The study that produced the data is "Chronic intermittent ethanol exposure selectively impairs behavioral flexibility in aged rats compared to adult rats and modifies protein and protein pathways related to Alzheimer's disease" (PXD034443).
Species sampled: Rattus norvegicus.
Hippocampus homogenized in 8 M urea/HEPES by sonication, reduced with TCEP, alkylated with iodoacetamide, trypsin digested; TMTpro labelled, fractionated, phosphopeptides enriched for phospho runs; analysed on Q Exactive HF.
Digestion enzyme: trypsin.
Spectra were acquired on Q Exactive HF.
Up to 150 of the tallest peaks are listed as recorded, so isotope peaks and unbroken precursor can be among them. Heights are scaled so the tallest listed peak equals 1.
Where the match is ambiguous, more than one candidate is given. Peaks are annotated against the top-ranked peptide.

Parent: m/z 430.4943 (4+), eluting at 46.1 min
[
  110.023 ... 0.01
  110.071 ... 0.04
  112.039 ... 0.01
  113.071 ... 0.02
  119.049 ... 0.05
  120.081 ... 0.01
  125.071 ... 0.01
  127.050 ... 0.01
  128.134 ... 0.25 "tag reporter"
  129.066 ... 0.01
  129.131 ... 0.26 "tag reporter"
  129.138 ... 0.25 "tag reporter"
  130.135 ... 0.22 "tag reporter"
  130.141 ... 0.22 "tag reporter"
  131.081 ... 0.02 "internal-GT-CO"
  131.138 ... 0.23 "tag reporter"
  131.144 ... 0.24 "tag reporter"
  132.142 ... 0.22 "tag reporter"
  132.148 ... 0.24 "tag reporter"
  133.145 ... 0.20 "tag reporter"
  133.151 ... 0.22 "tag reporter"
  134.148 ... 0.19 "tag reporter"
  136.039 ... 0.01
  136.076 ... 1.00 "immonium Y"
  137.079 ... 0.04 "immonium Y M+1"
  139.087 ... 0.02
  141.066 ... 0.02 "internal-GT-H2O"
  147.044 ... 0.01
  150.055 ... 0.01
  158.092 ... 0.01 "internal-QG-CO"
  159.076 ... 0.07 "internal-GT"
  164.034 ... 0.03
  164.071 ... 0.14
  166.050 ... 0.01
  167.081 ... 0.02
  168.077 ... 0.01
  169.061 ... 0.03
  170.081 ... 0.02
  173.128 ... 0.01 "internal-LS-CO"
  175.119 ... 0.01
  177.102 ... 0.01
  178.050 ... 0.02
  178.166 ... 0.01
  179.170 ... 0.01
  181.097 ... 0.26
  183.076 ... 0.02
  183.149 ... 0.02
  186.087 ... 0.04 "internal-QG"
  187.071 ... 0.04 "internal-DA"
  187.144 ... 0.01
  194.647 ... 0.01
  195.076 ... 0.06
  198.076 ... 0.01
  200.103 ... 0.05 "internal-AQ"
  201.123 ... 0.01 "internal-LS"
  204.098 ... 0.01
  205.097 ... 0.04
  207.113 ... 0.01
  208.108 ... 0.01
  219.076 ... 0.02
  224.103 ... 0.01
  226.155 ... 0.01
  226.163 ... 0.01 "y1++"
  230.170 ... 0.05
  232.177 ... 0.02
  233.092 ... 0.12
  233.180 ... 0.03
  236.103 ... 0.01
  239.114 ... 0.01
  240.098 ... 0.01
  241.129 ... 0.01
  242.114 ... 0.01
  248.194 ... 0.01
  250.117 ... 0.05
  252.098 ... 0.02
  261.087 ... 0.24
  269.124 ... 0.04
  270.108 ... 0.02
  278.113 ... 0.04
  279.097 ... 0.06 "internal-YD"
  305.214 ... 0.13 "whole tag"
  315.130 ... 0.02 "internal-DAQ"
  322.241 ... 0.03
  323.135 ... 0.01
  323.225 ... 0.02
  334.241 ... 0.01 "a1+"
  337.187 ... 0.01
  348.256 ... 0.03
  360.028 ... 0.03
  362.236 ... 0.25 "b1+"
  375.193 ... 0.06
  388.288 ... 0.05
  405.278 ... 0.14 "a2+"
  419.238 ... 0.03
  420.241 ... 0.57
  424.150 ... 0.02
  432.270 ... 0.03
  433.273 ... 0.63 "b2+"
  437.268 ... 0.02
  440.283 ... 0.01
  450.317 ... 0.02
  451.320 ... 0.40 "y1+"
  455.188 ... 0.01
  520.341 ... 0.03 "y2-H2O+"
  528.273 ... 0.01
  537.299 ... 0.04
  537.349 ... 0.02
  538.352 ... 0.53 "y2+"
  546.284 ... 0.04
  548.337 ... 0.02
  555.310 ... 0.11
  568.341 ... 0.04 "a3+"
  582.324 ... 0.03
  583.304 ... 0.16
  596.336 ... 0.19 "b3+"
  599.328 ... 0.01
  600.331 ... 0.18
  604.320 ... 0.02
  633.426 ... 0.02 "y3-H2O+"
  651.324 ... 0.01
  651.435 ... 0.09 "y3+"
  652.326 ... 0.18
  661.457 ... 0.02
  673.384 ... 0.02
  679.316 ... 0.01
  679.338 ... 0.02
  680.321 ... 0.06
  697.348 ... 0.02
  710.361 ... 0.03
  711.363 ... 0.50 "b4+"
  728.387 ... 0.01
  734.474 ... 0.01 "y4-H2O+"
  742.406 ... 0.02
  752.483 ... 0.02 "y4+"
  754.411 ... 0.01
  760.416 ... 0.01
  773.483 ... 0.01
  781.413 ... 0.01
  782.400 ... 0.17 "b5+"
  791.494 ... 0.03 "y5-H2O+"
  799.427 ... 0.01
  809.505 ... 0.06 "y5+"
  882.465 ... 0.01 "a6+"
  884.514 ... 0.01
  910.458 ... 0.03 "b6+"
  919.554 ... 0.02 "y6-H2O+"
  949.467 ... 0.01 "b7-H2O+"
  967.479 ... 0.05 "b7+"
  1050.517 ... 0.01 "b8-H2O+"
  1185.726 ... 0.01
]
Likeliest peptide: [TMTpro]-GAYDAQGTLSK[TMTpro] (prob. 0.99)
Matched intensity: 67% | Backbone bonds with an ion: 10 of 10 | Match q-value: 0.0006 | Neutral mass: 1717.948 Da